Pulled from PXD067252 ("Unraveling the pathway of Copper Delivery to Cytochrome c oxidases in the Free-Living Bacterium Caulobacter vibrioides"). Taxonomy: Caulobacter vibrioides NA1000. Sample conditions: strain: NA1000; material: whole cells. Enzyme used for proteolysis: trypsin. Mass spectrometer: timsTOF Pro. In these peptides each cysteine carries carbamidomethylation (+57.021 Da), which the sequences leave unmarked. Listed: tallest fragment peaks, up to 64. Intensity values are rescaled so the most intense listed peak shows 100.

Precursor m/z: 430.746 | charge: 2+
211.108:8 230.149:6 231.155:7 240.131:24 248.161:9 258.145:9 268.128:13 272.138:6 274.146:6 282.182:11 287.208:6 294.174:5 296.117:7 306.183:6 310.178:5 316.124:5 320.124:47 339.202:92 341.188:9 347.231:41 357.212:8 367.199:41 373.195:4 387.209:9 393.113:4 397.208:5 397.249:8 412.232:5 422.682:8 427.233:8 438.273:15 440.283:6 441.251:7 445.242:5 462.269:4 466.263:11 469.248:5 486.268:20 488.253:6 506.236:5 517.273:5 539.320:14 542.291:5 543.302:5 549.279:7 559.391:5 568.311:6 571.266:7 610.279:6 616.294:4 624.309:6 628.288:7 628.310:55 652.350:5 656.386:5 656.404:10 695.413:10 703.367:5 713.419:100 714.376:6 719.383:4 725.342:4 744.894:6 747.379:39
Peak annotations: 248.161 = y2+ +TK; 347.231 = y3+ +V; 559.391 = y5+ +LV; 656.404 = y6+ +D[-18.0106]; 713.419 = y7+ +G; 357.212 = y7++; 714.376 = b7+; 230.149 = y2-H2O+; 695.413 = y7-H2O+; 268.128 = int(GD[-18.0106]L); 310.178 = int(D[-18.0106]LV); 367.199 = int(GD[-18.0106]LV)
Candidate: FGD[-18.0106]LVVTK 65% or FGDLVVT[-18.0106]K 5%
Same sequence; the site is what is uncertain.
Measured neutral mass: 859.477 Da